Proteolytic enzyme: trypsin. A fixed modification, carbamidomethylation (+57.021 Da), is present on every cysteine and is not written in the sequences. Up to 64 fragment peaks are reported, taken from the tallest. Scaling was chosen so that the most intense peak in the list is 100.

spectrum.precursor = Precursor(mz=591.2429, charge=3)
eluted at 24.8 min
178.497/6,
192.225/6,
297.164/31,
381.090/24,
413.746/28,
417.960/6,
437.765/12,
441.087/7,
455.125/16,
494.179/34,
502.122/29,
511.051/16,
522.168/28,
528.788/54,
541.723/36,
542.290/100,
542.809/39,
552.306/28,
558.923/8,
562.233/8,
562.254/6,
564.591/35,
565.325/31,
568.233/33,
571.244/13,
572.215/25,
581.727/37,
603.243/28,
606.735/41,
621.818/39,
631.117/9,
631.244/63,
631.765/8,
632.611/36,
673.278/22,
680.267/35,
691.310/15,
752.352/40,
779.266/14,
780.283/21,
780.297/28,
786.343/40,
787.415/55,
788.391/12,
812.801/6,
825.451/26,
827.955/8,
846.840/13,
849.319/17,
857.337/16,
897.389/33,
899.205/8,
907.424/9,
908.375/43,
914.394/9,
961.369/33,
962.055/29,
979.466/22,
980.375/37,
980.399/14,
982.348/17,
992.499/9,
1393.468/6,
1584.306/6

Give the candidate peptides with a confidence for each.
  HY(+79.97)LHPEEPEY(+79.97)LGK (confidence 99%)

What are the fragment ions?
* 381.09 = b2
* 494.18 = b3
* 562.23 = y9-H2O^2
* 571.24 = y9^2
* 603.24 = a4
* 606.74 = b9^2
* 631.24 = b4
* 786.34 = y6
* 857.34 = b6
* 897.39 = y7-H2O